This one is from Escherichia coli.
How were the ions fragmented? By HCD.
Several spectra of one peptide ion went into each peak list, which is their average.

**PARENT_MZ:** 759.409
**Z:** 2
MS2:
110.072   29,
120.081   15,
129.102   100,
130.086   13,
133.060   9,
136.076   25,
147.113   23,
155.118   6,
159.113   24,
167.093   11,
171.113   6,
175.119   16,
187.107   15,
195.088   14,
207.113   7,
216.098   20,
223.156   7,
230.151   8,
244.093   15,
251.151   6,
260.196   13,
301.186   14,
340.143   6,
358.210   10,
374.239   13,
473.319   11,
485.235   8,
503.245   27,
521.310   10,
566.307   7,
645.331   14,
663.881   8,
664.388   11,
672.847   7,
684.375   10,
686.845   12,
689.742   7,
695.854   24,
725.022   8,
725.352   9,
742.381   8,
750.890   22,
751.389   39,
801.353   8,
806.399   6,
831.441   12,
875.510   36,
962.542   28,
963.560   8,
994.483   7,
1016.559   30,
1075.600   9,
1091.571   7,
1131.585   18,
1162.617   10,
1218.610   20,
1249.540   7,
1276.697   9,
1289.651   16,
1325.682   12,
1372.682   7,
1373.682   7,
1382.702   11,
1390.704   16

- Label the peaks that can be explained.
  147.113,y1
260.196,y2
374.239,y3
521.310,y4
684.375,y5
831.441,y6
1016.559,y8
230.151,b2
301.186,b3
129.102,y1-H2O
130.086,y1-NH3
1372.682,y12-NH3
686.845,y12-NH3^2
485.235,b5-NH3
750.890,precursor-NH3^2
120.081,imm F
136.076,imm Y
751.389,precursor-NH3^2 iso1
1373.682,y12-NH3 iso1

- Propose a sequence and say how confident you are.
  KTASNGKFYFNLK
P(correct): 99%